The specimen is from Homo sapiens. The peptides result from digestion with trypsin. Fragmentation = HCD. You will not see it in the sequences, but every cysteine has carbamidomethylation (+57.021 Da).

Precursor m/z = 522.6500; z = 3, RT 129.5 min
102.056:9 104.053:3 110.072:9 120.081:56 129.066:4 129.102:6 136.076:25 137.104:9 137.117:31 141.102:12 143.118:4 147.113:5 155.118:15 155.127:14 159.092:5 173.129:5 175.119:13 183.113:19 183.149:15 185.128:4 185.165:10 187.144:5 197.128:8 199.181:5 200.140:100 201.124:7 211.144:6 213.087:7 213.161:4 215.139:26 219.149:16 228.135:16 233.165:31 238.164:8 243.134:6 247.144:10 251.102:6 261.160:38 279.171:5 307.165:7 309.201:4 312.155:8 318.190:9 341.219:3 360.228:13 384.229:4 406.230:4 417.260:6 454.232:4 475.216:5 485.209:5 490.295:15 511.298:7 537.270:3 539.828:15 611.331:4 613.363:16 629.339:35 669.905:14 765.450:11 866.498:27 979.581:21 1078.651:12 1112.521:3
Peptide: NILFVITKLDVYK
Confidence: firm
Mods: none
Chemical formula: C76H124N16O19
Calculated monoisotopic mass: 1564.9229 Da
Precursor mass error: +3.4 ppm
Intensity explained: 61%
Backbone bonds with an ion: 7 of 12
Stretches of unproven order: N1-I2, K8-Y12
Ion assignments: 120.081 imm F, 129.102 y1-H2O, 136.076 imm Y, 147.113 y1, 185.165 internal VI-CO, 187.144 internal IT-CO, 197.128 internal IT-H2O, 200.140 a2, 213.161 internal VI, 215.139 internal IT, 219.149 internal FV-CO, 228.135 b2, 233.165 internal LF-CO, 247.144 internal FV, 261.160 internal LF, 341.219 b3, 360.228 internal LFV, 490.295 y8++, 539.828 y9++, 613.363 y10++, 669.905 y11++, 765.450 y6, 866.498 y7, 979.581 y8, 1078.651 y9